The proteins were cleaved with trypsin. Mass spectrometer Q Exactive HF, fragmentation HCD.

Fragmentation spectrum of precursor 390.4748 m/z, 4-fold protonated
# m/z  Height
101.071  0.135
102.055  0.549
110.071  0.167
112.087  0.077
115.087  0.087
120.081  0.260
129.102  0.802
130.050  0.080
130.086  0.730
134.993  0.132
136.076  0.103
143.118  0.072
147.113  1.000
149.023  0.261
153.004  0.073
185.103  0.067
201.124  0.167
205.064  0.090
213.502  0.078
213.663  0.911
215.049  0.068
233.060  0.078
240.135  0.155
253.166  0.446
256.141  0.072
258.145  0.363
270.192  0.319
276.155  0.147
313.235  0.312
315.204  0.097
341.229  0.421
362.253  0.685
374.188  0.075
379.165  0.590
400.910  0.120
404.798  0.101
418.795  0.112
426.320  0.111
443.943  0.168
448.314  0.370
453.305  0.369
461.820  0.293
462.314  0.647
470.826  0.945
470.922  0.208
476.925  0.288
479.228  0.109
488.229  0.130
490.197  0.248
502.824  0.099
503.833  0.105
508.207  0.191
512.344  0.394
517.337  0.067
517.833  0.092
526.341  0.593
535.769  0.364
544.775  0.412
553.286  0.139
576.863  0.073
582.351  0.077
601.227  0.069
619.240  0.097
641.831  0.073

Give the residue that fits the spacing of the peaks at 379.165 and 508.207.
The peaks are 129.042 apart, matching glutamate (E) with residue mass 129.043.

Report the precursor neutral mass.
Multiplying (m/z − 1.00728) by 4 gives a neutral mass of 1557.870 Da.

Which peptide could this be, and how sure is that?
* IRALLRLSQECEK | high

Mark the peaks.
y1 at 147.11, y1-H2O at 129.10, y1-NH3 at 130.09, b6++ at 362.25, b8++ at 462.31, b9++ at 526.34, y3 at 379.17, Imm-E at 102.06, b2-NH3 at 253.17, b3 at 341.23, y9-NH3++ at 544.78, b8-H2O++ at 453.31, y2-H2O at 258.15, b2 at 270.19, a3 at 313.24, y4-H2O at 490.20, y4 at 508.21, int(LS) at 201.12, y2 at 276.16, y9++ at 553.29, Imm-Q at 101.07, y8-NH3++ at 488.23, b7++ at 418.80, y5-NH3 at 619.24, int(EC-CO) at 205.06, int(EC) at 233.06, Imm-R-NH3 at 112.09, b10-NH3++ at 582.35, int(EC-H2O) at 215.05, b9-H2O++ at 517.34

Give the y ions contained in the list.
y1, y2, y3, y4 and y9.

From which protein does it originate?
Heat shock 70 kDa protein 4 (Hspa4, Q61316), residues 260 to 272.

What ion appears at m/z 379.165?
The signal at m/z 379.165 corresponds to y3, namely the last 3 residues (CEK), charge 1+.

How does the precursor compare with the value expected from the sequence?
We calculate m/z 390.4738, so the error is +2.6 ppm.